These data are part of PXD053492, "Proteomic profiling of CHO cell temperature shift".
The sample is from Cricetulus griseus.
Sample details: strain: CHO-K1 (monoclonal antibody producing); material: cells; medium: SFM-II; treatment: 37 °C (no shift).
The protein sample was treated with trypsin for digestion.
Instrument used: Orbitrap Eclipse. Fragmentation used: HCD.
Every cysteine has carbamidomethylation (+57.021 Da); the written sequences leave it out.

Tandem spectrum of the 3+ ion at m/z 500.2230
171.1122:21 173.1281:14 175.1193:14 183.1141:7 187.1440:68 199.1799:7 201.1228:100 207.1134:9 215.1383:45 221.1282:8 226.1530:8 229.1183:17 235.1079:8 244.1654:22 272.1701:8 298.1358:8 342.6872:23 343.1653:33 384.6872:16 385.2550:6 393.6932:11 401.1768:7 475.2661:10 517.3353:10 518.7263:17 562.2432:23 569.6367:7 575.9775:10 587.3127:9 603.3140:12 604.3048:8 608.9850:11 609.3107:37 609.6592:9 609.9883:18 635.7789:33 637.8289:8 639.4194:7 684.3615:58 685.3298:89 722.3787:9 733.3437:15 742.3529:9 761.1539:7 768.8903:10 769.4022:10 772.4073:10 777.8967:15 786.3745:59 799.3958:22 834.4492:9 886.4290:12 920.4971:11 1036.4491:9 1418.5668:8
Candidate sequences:
#1 DIFSSSEEEGKDR - 99%
Elemental formula: C61H95N17O27
Calculated mass: 1497.6583 Da
Precursor error: -7.4 ppm
Intensity explained: 23%
Bond coverage: 7 of 12
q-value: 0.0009
Specificity: one end was not made by the enzyme
Labelled peaks: 201.1228 a2, 635.7789 y11^2, 562.2432 y10^2, 229.1183 b2, 518.7263 y9^2, 733.3437 y6, 175.1193 y1, 475.2661 y4, 1036.4491 y9, 604.3048 y5